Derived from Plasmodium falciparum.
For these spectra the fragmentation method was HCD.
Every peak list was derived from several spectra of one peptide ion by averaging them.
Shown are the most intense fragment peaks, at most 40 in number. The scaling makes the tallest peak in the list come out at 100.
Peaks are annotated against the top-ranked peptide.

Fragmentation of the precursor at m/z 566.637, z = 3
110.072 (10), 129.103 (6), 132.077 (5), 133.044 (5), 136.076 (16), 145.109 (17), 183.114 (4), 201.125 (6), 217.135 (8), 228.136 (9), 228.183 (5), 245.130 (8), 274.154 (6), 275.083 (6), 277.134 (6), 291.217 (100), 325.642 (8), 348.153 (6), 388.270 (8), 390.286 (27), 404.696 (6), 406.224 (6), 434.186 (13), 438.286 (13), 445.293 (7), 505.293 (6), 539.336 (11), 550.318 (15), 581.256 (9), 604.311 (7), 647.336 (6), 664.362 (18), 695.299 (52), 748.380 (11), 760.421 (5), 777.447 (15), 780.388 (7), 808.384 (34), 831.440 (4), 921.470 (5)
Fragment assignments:
133.044	immonium C(cam)
145.109	whole tag
228.136	internal NL
274.154	b1
275.083	internal NC(cam)
291.217	y1
390.286	y2
434.186	b2
550.318	y3
581.256	b3
647.336	y4-NH3
664.362	y4
695.299	b4
760.421	y5-NH3
777.447	y5
780.388	a5
808.384	b5
921.470	b6
First choice: (itraq4)-EC(cam)FNLILNC(cam)VK(itraq4), probability 99%
PTMs: an iTRAQ 4-plex tag on the N-terminus, carbamidomethylation on C2, carbamidomethylation on C9 and an iTRAQ 4-plex tag on K11
Chemical formula: C69[13C]6H124N18[15N]2O20S2
Bonds covered: 10 of 10
Residues whose order the peaks leave open: none